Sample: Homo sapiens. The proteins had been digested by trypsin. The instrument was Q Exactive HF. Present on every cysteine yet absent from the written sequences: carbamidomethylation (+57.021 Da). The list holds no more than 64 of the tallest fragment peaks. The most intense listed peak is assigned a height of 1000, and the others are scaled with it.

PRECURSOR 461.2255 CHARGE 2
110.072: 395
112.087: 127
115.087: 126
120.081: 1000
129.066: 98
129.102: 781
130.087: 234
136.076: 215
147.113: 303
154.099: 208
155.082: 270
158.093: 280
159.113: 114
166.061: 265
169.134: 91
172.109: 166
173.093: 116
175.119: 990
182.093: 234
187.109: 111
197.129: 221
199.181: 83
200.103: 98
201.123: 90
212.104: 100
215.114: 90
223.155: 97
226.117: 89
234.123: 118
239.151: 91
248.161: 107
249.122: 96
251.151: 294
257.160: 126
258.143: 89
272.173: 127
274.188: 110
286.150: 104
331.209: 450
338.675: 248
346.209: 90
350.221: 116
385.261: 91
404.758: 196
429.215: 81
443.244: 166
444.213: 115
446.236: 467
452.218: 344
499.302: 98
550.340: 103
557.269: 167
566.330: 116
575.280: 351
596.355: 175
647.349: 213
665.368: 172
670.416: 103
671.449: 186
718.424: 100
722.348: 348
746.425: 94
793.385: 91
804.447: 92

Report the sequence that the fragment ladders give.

Neutral mass 920.436 Da (precursor m/z 461.2255, 2+).

y ions, from the C-terminus, starting at water plus a proton (19.018):
y1 175.119: +156.101 = R
y2 274.188: +99.069 = V
y3 331.209: +57.021 = G
y4 446.236: +115.027 = a mass that would fit D
y5 575.280: +129.044 = E
y6 722.348: +147.068 = F
y7 793.385: +71.037 = A
Beyond the last y ion, up to the whole peptide (MH+): 128.06 = Q

That gives QAFE[115.027]GVR; these steps do not settle the rest.

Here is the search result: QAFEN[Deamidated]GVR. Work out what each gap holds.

The gap of 115.027 is N[Deamidated], calculated 115.027.
Whole peptide: calculated 920.435 Da, measured 920.436.

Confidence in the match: 0.99
Assigned peaks:
112.09 → immonium R-NH3
120.08 → immonium F
158.09 → y1-NH3
172.11 → a2
175.12 → y1
182.09 → b2-H2O
200.10 → b2
257.16 → y2-NH3
274.19 → y2
331.21 → y3
446.24 → y4
452.22 → precursor-H2O++
557.27 → y5-H2O
575.28 → y5
722.35 → y6
793.39 → y7